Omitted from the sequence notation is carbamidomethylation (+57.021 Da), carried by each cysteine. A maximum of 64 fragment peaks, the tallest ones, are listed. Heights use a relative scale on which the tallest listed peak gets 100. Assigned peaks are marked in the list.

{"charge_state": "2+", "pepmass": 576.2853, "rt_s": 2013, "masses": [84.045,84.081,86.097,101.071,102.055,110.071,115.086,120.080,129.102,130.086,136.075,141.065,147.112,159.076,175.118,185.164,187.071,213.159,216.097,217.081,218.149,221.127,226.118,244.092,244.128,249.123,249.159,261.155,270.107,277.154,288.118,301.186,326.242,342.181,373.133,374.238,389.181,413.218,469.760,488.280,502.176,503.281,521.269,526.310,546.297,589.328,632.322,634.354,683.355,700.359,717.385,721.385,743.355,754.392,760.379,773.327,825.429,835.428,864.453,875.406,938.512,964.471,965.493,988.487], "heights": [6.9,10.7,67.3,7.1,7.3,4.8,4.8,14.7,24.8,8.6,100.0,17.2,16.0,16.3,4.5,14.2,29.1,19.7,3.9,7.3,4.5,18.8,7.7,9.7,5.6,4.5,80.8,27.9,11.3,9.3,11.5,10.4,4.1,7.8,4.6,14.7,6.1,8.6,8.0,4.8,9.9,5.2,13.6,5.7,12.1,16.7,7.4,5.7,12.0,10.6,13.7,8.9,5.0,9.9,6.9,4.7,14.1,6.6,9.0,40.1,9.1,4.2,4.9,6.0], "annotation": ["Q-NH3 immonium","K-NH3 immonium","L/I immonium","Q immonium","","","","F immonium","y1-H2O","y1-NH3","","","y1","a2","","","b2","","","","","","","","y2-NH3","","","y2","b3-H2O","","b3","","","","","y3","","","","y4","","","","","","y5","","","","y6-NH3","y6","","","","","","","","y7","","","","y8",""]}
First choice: ADTFQTNINK (confidence 90%)
Modifications: none
Theoretical neutral mass: 1150.5619 Da
Error: -5.0 ppm
Share of listed intensity explained: 37%
Bond coverage: 8 of 9
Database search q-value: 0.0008
Neutral mass: 1150.556 Da
Order taken from the database: A1-D2

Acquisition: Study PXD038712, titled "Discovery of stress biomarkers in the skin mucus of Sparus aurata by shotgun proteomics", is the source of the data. The sample comes from Sparus aurata. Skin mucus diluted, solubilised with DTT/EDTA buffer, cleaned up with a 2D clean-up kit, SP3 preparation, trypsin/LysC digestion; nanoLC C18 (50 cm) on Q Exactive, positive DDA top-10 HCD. Sample details: material: skin mucus; treatment: hypoxia. Protein digestion was performed with trypsin. Instrument of acquisition: Q Exactive.